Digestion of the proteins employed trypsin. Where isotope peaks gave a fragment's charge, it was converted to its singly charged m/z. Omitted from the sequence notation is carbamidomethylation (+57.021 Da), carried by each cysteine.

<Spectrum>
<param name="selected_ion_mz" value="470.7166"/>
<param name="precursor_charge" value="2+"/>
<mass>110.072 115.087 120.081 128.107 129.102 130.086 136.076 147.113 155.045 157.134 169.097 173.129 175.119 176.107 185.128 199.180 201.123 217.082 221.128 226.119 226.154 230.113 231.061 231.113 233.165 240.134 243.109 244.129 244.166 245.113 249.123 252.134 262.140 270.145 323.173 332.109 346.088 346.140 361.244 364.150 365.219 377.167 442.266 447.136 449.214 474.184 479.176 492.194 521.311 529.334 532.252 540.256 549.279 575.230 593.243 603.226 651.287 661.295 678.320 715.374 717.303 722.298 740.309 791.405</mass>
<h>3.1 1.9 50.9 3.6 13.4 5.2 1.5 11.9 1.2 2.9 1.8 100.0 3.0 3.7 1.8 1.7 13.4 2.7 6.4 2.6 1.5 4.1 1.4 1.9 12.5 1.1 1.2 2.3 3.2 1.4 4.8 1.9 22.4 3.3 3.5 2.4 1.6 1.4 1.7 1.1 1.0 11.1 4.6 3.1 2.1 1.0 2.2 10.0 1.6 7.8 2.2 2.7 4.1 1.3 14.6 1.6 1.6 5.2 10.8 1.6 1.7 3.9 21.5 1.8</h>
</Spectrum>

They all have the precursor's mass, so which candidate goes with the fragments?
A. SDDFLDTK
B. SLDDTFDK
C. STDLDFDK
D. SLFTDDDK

Choose D, SLFTDDDK. How many b and y ions match? 1 for A, 4 for B, 2 for C and 7 for D.

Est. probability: 99%
Explained peaks:
- 147.113: y1
- 262.140: y2
- 377.167: y3
- 492.194: y4
- 593.243: y5
- 740.309: y6
- 201.123: b2
- 129.102: y1-H2O
- 130.086: y1-NH3
- 244.129: y2-H2O
- 245.113: y2-NH3
- 474.184: y4-H2O
- 575.230: y5-H2O
- 722.298: y6-H2O
- 173.129: a2
- 217.082: internal TD
- 221.128: internal FT-CO
- 231.061: internal DD
- 231.113: internal FT-H2O
- 249.123: internal FT
- 332.109: internal TDD
- 346.088: internal DDD
- 346.140: internal FTD-H2O
- 364.150: internal FTD
- 447.136: internal TDDD
- 479.176: internal FTDD
- 120.081: F immonium